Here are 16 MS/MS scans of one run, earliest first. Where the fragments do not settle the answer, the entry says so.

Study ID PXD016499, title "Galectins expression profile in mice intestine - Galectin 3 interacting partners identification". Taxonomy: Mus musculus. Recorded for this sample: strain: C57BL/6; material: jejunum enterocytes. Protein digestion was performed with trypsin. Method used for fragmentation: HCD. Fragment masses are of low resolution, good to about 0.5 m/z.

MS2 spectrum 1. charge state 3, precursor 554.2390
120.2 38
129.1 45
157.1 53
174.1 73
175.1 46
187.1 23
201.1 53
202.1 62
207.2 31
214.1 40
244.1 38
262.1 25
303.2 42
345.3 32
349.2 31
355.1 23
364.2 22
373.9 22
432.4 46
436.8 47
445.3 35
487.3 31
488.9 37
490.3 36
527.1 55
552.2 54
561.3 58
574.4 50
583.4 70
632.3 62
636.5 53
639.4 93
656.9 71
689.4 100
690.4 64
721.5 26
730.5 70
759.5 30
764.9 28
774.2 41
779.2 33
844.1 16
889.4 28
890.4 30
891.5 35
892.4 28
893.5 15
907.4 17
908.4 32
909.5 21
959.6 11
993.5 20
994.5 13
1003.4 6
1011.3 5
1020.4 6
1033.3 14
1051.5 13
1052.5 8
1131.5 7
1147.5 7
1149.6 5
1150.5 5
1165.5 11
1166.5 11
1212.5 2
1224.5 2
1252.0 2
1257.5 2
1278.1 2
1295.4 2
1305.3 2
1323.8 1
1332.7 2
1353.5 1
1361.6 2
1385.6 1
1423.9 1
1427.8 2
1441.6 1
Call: NSFM(ox)NGSW(diox)GAEERK
Chance of being right: 90%
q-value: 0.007
Taxon: Mus musculus
Explained peaks: 689.4 y6, 174.1 a2, 656.9 y11++, 583.4 y10++, 730.5 y12++, 632.3 y5, 202.1 b2, 561.3 y4, 432.4 y3, 129.1 y1-H2O, 303.2 y2, 774.2 y13++, 120.2 imm(F), 349.2 b3, 764.9 y13-H2O++, 889.4 y7-H2O, 721.5 y12-H2O++, 907.4 y7, 1051.5 y9, 1165.5 y10, 1052.5 y9 isotope, 1147.5 y10-H2O, 1011.3 b9-H2O, 1212.5 b11-NH3

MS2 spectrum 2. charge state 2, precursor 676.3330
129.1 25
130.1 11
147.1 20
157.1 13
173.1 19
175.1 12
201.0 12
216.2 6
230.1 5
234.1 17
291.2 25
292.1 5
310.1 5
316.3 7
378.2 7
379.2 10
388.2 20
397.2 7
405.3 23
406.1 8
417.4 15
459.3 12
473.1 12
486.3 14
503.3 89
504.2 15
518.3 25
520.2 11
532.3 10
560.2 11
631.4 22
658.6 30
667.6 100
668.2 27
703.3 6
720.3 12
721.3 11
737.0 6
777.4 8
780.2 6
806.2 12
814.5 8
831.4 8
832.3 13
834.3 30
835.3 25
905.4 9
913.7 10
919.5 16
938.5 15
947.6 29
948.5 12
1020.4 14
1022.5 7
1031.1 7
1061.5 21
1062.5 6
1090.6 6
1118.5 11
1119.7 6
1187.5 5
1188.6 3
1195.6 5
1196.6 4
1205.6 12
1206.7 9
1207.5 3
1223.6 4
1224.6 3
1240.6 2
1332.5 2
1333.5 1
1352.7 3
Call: RSGSDW(diox)ILNGSK
Chance of being right: 90%
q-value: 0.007
Taxon: Mus musculus
Explained peaks: 667.6 parent-H2O++, 503.3 b5, 834.3 b7, 947.6 b8, 518.3 y5, 129.1 a1 or y1-H2O, 291.2 y3, 405.3 y4, 631.4 y6, 1061.5 b9, 388.2 b4, 147.1 y1, 234.1 y2, 919.5 a8, 504.2 b5 isotope, 486.3 b5-NH3, 1205.6 b11, 948.5 b8 isotope, 1118.5 b10, 721.3 b6, 1206.7 b11 isotope, 406.1 y4 isotope, 316.3 y6++, 703.3 b6-H2O, 1062.5 b9 isotope, 1195.6 y11, 1187.5 b11-H2O, 1196.6 y11 isotope

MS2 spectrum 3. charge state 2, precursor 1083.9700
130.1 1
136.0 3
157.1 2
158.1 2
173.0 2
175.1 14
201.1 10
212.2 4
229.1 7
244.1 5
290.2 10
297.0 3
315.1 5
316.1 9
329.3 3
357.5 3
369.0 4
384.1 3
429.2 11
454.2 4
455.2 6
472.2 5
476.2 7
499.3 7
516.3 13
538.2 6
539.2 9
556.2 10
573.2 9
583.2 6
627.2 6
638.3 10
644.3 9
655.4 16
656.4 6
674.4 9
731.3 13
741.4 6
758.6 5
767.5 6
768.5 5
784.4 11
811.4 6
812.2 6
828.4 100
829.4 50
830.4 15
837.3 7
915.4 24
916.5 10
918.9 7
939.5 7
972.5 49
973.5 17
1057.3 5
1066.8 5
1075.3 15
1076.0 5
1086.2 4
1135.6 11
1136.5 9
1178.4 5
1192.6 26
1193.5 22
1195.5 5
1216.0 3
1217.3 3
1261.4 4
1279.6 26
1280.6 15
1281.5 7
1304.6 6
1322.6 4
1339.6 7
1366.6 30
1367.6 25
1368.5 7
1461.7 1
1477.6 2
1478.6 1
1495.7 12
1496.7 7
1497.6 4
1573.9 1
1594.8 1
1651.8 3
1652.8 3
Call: AENNSGVESSGYGSPGPTWDR
Chance of being right: 99%
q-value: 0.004
Peptide ends: one end was not made by the enzyme
Explained peaks: 828.4 y7, 829.4 y7 isotope, 972.5 y9, 1366.6 y13, 1192.6 y11, 1279.6 y12, 1367.6 y13 isotope, 915.4 y8, 1193.5 y11 isotope, 973.5 y9 isotope, 655.4 b7-NH3, 1280.6 y12 isotope, 175.1 y1, 516.3 b5, 731.3 y6, 1495.7 y14, 429.2 b4, 784.4 b8-NH3, 1135.6 y10, 556.2 b6-NH3, 201.1 b2, 916.5 y8 isotope, 290.2 y2, 644.3 a7, 674.4 y5, 573.2 b6, 1136.5 y10 isotope, 1496.7 y14 isotope, 499.3 b5-NH3, 476.2 y3, 1339.6 b14, 811.4 y7-NH3, 1195.5 b12, 315.1 b3, 1322.6 b14-NH3, 136.0 imm(Y), 1651.8 y16, 297.0 b3-H2O, 1652.8 y16 isotope, 1477.6 y14-H2O, 158.1 y1-NH3, 157.1 y1-H2O, 1594.8 y15

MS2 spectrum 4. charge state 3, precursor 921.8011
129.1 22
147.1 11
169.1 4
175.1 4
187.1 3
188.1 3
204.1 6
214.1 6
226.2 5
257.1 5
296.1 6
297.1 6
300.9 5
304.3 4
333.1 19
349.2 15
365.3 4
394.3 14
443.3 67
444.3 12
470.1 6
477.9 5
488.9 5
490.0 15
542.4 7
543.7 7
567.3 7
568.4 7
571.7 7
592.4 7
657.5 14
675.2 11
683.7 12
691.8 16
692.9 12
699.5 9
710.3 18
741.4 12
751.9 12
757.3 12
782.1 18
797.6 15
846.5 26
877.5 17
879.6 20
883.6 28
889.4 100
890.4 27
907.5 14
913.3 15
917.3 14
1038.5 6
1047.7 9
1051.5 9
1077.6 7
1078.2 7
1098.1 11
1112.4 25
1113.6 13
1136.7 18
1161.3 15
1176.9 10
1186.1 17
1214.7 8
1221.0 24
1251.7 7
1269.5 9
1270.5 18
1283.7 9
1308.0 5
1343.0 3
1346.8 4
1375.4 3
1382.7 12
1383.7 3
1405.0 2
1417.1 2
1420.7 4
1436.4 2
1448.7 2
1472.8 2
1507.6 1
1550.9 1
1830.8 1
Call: KPPAPPSPVQSQS(ph)PSTNWSPAVPAKK
Chance of being right: 95%
Taxon: Mus musculus
Explained peaks: 889.4 parent-H3PO4+++, 443.3 y4, 1112.4 b22-H3PO4++, 1221.0 y23++ or y24-H3PO4++, 129.1 y1-H2O, 879.6 y25+++, 710.3 y7, 1136.7 y22-H3PO4++, 691.8 y13++ or b13++, 1161.3 b22++, 797.6 y8, 657.5 b7-H2O, 394.3 b4, 444.3 y4 isotope, 1382.7 y13, 147.1 y1, 675.2 b7, 1283.7 b13-H3PO4, 1269.5 y24++ or y25-H3PO4++, 1214.7 b12, 542.4 y5, 226.2 b2, 1383.7 y13 isotope

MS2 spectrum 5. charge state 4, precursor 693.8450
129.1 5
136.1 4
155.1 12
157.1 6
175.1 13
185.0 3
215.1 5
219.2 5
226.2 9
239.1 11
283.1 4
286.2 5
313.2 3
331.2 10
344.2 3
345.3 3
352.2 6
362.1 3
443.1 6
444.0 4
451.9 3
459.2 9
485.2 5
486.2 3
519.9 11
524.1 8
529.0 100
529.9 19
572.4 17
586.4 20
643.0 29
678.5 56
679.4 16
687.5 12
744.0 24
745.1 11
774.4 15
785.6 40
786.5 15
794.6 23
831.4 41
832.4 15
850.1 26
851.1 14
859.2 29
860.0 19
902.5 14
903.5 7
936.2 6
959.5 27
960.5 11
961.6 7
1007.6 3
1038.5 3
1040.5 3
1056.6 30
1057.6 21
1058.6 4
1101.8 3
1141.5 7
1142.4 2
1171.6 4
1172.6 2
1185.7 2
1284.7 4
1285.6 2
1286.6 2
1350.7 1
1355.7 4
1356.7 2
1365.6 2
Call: IPQMTAGKCIGAIAMTEPGAGSDLQGVR
Chance of being right: 90%
Taxon: Mus musculus
Explained peaks: 529.0 y11++, 678.5 b14++, 831.4 y8, 785.6 b16-H2O++, 1056.6 y11, 643.0 b13++, 859.2 b17++, 959.5 y10, 850.1 b17-H2O++, 744.0 b15++, 794.6 b16++, 1057.6 y11 isotope, 586.4 b12++, 572.4 y5, 832.4 y8 isotope, 774.4 y7, 902.5 y9, 175.1 y1, 687.5 y6, 960.5 y10 isotope, 331.2 y3, 459.2 y4, 903.5 y9 isotope, 157.1 y1-H2O, 936.2 b19++, 1355.7 b14, 1171.6 b12, 1284.7 b13, 451.9 y9++, 313.2 y3-H2O, 344.2 y6++, 1101.8 y23++, 1038.5 y11-H2O, 1356.7 b14 isotope, 1172.6 b12 isotope, 1285.6 b13 isotope, 1185.7 y12

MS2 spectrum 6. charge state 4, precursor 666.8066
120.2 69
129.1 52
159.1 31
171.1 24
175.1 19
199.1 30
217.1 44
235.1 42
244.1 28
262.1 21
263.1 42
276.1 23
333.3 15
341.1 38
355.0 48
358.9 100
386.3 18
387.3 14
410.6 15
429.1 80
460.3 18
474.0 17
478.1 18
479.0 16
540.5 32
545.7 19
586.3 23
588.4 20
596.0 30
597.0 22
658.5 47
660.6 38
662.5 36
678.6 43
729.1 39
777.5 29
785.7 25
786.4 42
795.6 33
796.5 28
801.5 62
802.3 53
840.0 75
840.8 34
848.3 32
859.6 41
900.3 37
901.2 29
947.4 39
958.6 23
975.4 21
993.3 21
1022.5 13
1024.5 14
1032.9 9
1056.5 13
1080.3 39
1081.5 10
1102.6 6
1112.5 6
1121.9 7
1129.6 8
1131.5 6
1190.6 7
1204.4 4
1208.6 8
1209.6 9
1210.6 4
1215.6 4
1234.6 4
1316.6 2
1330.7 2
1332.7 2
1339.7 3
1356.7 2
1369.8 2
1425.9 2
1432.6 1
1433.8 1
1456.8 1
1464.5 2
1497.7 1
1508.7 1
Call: FDGWDKVVFNTM(ox)QSGQW(diox)GKEEK
Chance of being right: 85%
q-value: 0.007
Taxon: Mus musculus
Explained peaks: 840.0 y21+++ or b21+++, 120.2 imm(F), 801.5 y20+++, 129.1 y1-H2O, 678.6 y11++, 235.1 a2, 263.1 b2, 859.6 y14++, 1080.3 y9 or y18++, 729.1 b12++ or y12++, 947.4 b8, 662.5 parent-H2O++++, 848.3 b7, 159.1 imm(W), 785.7 y13++, 276.1 y2, 958.6 y16++, 993.3 y8, 975.4 y8-H2O, 478.1 a4, 474.0 b8++, 1022.5 y17++

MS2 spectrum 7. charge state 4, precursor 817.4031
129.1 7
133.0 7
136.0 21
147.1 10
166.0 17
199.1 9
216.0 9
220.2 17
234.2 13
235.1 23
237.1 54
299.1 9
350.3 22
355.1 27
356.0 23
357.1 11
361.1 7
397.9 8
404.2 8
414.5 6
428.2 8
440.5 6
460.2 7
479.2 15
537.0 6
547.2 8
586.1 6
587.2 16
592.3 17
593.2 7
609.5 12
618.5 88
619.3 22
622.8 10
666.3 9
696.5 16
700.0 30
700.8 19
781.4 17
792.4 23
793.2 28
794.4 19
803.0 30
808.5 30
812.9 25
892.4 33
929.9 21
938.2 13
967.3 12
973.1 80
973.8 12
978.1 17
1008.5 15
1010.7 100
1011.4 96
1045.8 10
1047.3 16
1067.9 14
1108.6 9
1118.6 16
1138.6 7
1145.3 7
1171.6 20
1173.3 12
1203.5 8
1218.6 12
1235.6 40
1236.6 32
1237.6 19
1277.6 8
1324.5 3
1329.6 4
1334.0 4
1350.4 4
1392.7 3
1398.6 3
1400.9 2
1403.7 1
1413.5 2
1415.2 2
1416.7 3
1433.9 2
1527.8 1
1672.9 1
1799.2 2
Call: VHIEIGPDGRVTGEADVEFATHEEAVAAMSK via the M+1 peak
Chance of being right: 90%
Explained peaks: 1010.7 y29+++, 1011.4 b19++, 973.1 y28+++, 237.1 b2, 892.4 y26+++, 812.9 parent-H2O++++, 350.3 b3, 592.3 b5, 587.2 y11++ or b11++, 696.5 y13++, 1047.3 b20++ or y20++, 479.2 b4, 234.2 y2, 938.2 b18++, 622.8 y12++, 147.1 y1, 666.3 b13++, 216.0 y2-H2O, 1203.5 y23++, 129.1 y1-H2O, 593.2 b5 isotope, 537.0 y10++

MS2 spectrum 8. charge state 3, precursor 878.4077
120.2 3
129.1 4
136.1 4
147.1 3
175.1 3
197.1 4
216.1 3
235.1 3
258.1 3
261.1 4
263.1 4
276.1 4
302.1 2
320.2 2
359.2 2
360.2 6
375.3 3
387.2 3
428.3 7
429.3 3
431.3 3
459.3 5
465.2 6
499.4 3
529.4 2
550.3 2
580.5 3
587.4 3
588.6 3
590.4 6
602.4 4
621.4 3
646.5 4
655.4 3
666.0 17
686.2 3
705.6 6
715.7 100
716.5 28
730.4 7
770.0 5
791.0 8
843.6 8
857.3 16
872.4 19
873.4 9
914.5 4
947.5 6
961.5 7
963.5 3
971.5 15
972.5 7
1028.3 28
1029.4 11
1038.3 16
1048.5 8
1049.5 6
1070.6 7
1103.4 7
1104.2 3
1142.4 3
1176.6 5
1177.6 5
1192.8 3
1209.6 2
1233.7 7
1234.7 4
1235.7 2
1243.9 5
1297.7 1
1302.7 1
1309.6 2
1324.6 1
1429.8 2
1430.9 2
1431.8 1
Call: FDGWDKVVFNTM(ox)QSGQWGKEEK via the M+1 peak
Chance of being right: 80%
Explained peaks: 872.4 parent-H2O+++, 791.0 y20+++, 1048.5 y9, 843.6 y14++, 961.5 y8, 947.5 b8, 1049.5 y9 isotope, 590.4 y5, 770.0 y13++, 1176.6 y10, 129.1 y1-H2O, 276.1 y2, 263.1 b2, 147.1 y1, 235.1 a2, 621.4 b5, 655.4 b11++, 387.2 y3-H2O, 375.3 b6++, 320.2 b3, 302.1 b3-H2O, 1309.6 b11

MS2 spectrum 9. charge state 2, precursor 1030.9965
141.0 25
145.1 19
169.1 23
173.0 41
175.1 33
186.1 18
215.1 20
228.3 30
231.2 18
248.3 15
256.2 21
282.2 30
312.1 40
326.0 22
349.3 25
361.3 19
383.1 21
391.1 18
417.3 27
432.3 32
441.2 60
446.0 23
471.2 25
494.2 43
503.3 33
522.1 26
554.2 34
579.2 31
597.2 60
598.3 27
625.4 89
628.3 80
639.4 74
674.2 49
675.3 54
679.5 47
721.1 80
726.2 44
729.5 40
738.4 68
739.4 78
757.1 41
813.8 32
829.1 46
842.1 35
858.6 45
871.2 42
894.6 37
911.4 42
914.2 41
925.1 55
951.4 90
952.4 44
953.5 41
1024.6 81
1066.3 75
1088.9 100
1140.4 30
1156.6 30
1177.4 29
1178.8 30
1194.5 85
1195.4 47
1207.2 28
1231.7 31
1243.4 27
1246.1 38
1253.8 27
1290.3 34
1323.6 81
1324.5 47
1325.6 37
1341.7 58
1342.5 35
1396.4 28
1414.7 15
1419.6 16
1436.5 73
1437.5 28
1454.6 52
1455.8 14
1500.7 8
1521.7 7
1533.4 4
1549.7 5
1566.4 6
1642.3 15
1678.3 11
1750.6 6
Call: APITELLEQN(deam)GGYGNSGPSR
Chance of being right: 90%
Lower-ranked matches: APITELLEQNGGYGN(deam)SGPSR, 5%
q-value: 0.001
Taxon: Mus musculus
Explained peaks for the leading candidate: 951.4 y10, 625.4 b6, 1194.5 y12, 1323.6 y13, 1066.3 y11, 1436.5 y14, 738.4 b7, 674.2 y7, 1324.5 y13 isotope, 1195.4 y12 isotope, 952.4 y10 isotope, 494.2 b5-H2O, 894.6 y9, 175.1 y1, 503.3 y5, 282.2 b3, 1177.4 y12-NH3, 1437.5 y14 isotope, 141.0 a2, 169.1 b2, 383.1 b4, 1419.6 y14-NH3, 1549.7 y15

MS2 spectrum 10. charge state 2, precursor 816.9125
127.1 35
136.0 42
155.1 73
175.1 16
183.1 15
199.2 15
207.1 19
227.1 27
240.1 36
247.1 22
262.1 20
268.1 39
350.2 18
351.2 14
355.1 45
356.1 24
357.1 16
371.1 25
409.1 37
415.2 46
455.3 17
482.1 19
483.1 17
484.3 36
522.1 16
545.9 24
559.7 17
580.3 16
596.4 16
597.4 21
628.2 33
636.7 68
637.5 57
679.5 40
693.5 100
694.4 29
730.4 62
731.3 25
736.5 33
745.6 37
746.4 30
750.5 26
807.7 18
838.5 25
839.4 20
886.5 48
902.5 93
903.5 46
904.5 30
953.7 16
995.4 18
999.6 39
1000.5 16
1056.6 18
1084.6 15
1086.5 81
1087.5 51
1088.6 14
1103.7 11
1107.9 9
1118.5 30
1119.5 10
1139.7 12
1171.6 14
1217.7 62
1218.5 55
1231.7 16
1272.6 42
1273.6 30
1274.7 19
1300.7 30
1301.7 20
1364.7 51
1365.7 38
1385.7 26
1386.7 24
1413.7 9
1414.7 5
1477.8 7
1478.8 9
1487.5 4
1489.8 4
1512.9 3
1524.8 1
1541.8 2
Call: GPALAINSTGGFDGQAR via the M+1 peak
Chance of being right: 95%
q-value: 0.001
Taxon: Mus musculus
Explained peaks: 693.5 y6, 1086.5 b12, 155.1 b2, 637.5 b7, 1087.5 b12 isotope, 127.1 a2, 694.4 y6 isotope, 750.5 y7, 995.4 y10, 807.7 parent-H2O++, 175.1 y1, 1477.8 y15

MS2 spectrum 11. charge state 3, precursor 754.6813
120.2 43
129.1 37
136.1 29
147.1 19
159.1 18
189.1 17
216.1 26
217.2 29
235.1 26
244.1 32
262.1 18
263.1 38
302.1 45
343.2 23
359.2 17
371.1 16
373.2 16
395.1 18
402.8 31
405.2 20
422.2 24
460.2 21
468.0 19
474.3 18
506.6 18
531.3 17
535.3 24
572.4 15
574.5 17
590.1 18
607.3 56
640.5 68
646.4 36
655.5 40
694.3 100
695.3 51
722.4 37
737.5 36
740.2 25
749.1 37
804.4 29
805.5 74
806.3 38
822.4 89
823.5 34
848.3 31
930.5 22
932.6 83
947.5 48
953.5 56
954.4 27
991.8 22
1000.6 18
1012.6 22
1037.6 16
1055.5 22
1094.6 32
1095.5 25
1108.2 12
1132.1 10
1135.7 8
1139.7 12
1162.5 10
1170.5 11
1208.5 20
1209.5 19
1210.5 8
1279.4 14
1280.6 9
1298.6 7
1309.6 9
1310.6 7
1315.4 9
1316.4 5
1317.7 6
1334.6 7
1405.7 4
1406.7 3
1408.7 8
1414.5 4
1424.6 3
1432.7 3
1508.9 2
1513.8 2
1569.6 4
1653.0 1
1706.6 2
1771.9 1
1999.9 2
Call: FDGWDKVVFNTMQSGQW(diox)GK
Chance of being right: 85%
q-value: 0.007
Taxon: Mus musculus
Explained peaks: 694.3 y6, 822.4 y7, 607.3 y5, 953.5 y8, 695.3 y6 isotope, 947.5 b8, 302.1 b3-H2O, 120.2 imm(F), 655.5 b11++, 263.1 b2, 129.1 y1-H2O, 749.1 parent-H2O+++, 646.4 b11-H2O++, 823.5 y7 isotope, 1094.6 b9, 804.4 y7-H2O, 954.4 y8 isotope, 235.1 a2, 1095.5 b9 isotope, 422.2 y3, 930.5 b8-NH3, 405.2 y3-NH3, 1208.5 b10, 147.1 y1, 159.1 imm(W), 474.3 b8++, 1000.6 y17++, 1309.6 b11, 1298.6 y11-NH3, 1310.6 b11 isotope, 1414.5 y12, 1999.9 y17, 1513.8 y13

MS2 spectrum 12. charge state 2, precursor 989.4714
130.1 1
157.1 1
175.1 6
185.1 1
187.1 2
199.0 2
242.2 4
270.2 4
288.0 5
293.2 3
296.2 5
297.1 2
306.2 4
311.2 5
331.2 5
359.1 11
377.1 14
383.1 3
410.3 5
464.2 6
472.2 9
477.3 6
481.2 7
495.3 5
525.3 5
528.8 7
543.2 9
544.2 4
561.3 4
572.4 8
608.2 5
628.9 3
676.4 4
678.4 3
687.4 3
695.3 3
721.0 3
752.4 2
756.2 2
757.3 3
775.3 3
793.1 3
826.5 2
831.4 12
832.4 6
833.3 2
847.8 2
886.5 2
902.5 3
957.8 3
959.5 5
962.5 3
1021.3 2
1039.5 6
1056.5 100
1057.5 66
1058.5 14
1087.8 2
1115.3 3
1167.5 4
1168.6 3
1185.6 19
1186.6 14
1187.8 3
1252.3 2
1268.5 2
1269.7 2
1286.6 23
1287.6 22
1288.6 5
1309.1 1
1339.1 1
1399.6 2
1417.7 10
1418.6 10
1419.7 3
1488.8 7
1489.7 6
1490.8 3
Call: C[+31.9898]IGAIAMTEPGAGSDLQGVR
Chance of being right: 35%
Explained peaks: 1056.5 y11, 1057.5 y11 isotope, 1286.6 y13, 1287.6 y13 isotope, 1185.6 y12, 377.1 b4, 1186.6 y12 isotope, 831.4 y8, 359.1 b4-H2O, 1417.7 y14, 1418.6 y14 isotope, 472.2 b5-H2O, 543.2 b6-H2O, 572.4 y5, 528.8 y11++, 1488.8 y15, 832.4 y8 isotope, 1489.7 y15 isotope, 1039.5 y11-NH3, 175.1 y1, 288.0 b3-H2O, 331.2 y3, 959.5 y10, 561.3 b6, 306.2 b3, 1167.5 y12-H2O, 902.5 y9, 757.3 y7-NH3, 775.3 b8-H2O, 687.4 y6, 1399.6 y14-H2O, 1269.7 y13-NH3, 1268.5 y13-H2O, 157.1 y1-H2O

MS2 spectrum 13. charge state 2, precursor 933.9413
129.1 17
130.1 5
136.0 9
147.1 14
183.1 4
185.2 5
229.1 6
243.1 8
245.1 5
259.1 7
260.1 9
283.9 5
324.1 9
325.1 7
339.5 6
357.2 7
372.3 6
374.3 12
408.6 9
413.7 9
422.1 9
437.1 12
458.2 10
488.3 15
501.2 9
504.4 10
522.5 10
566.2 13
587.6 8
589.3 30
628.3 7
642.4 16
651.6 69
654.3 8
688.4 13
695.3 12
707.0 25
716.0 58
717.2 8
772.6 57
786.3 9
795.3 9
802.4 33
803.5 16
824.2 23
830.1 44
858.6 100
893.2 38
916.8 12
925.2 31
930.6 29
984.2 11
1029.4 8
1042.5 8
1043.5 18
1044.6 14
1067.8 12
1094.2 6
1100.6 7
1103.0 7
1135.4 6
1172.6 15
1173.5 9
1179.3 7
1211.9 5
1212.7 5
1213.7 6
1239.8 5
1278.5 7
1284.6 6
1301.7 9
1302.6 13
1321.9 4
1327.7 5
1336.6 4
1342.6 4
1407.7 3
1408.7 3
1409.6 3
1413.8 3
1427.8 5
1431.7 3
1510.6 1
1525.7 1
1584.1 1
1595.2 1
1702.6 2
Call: C[+47.9847]GDLEEELKNVTNNLK
Chance of being right: 40%
Explained peaks: 858.6 y15++, 651.6 y11++, 716.0 y12++, 772.6 y13++, 830.1 y14++, 802.4 y7, 925.2 parent-H2O++, 589.3 y5, 930.6 y8, 707.0 y12-H2O++, 824.2 b7, 1043.5 y9, 129.1 y1-H2O, 803.5 y7 isotope, 642.4 y11-H2O++, 1172.6 y10, 488.3 y4, 1044.6 y9 isotope, 147.1 y1, 566.2 b5, 688.4 y6, 374.3 y3, 437.1 b4, 695.3 b6, 522.5 y9++, 1173.5 y10 isotope, 324.1 b3, 260.1 y2, 1301.7 y11, 243.1 y2-NH3, 1278.5 b11, 357.2 y3-NH3, 1413.8 y12-NH3

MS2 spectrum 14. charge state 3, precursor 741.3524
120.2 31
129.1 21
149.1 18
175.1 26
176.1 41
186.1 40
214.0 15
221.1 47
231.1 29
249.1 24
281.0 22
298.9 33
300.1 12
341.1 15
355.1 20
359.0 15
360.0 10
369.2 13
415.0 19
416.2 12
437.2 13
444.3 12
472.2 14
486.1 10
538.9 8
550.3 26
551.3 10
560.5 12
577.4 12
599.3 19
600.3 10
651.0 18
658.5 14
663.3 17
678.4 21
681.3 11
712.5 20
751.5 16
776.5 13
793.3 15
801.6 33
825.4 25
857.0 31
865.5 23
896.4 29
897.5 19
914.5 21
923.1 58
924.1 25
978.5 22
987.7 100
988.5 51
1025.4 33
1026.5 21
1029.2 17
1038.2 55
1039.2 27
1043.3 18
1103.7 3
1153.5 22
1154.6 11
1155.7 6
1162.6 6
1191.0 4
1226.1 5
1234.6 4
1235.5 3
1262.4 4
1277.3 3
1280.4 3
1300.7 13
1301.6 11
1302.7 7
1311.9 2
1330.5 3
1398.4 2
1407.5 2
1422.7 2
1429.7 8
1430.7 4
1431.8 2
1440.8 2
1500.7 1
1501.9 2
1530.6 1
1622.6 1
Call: FTEDQTAEFKEAFQLFDR
Chance of being right: 99%
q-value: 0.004
Taxon: Mus musculus
Peptide ends: one end was not made by the enzyme
Explained peaks: 987.7 y16++, 923.1 y15++, 1038.2 y17++, 221.1 a2, 1025.4 y8, 801.6 y13++, 120.2 imm(F), 231.1 b2-H2O, 896.4 y7, 550.3 y4, 175.1 y1, 825.4 y6, 249.1 b2, 865.5 y14++, 978.5 y16-H2O++, 1153.5 y9, 678.4 y5, 1026.5 y8 isotope, 599.3 b10++, 897.5 y7 isotope, 651.0 y10++, 793.3 b7, 437.2 y3, 1300.7 y10, 577.4 y9++ or y14+++, 1301.6 y10 isotope, 1154.6 y9 isotope, 551.3 y4 isotope, 1429.7 y11, 1430.7 y11 isotope, 1500.7 y12

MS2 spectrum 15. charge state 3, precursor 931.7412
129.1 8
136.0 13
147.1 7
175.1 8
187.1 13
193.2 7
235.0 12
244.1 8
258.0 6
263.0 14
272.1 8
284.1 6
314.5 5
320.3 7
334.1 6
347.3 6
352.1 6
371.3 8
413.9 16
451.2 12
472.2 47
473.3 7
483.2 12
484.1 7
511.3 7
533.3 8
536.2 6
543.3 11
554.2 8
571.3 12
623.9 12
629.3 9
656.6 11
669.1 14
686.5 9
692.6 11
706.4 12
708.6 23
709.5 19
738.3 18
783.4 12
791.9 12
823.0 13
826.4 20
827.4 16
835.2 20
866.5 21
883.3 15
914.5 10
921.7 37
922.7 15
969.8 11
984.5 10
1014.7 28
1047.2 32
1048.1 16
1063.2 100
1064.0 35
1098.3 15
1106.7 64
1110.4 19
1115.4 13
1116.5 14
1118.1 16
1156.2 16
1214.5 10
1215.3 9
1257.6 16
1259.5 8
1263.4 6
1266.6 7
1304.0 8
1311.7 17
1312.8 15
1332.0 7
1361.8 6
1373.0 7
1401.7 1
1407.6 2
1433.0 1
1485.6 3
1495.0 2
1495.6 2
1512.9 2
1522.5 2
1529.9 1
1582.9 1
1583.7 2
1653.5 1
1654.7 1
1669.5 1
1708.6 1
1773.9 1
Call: MMYGVSPW[+15.9949]GDAPIDFEN[+0.9840]SAHVPCPR
Chance of being right: 85%
Taxon: Mus musculus
Explained peaks: 1063.2 y19++, 1106.7 y20++, 472.2 y4, 1014.7 y18++, 866.5 y8, 1110.4 y10, 738.3 y20+++ or a7, 1257.6 y11, 1156.2 y21++, 669.1 b6, 263.0 b2, 136.0 imm(Y), 571.3 y5, 235.0 a2, 791.9 y14++, 483.2 b4, 629.3 y11++, 175.1 y1, 554.2 y5-NH3 or a5, 272.1 y2, 473.3 y4 isotope, 1332.0 y24++, 1485.6 y13, 1582.9 y14

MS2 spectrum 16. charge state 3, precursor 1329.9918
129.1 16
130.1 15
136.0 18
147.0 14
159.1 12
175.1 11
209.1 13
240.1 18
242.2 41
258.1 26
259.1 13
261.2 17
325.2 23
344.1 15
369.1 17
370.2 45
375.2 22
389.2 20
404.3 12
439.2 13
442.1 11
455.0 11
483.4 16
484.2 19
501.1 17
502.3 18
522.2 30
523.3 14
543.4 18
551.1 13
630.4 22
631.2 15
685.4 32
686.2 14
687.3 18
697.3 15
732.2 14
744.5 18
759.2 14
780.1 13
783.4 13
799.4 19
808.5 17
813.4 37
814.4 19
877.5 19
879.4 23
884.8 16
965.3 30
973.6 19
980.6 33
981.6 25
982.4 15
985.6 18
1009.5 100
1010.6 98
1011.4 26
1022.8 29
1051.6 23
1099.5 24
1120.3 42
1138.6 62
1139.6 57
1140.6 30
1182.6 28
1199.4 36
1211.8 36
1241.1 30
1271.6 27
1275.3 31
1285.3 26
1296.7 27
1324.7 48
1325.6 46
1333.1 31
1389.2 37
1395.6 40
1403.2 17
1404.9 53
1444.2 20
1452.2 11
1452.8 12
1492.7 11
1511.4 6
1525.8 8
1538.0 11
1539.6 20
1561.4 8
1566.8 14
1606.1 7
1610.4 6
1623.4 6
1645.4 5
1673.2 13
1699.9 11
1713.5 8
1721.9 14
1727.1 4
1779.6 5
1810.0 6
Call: LQQLFIELTLKSEQEEYEAEGIAWEPVQYFNNK via the M+1 peak
Chance of being right: 40%
Lower-ranked matches: LQQLFIELTLKSEQ(deam)EEYEAEGIAWEPVQYFNNK, 30%
Explained peaks for the leading candidate: 1009.5 y8, 1138.6 y9, 1324.7 y10, 1325.6 y10 isotope, 370.2 b3, 1120.3 y28+++, 242.2 b2, 1395.6 y11, 813.4 y6, 1211.8 b20++, 685.4 y5, 965.3 b16++, 522.2 y4, 1296.7 b22++, 630.4 b5, 375.2 y3, 814.4 y6 isotope, 136.0 imm(Y), 985.6 b8, 261.2 y2, 483.4 b4, 129.1 y1-H2O, 147.0 y1, 523.3 y4 isotope, 783.4 y13++, 159.1 imm(W), 1525.8 b13-H2O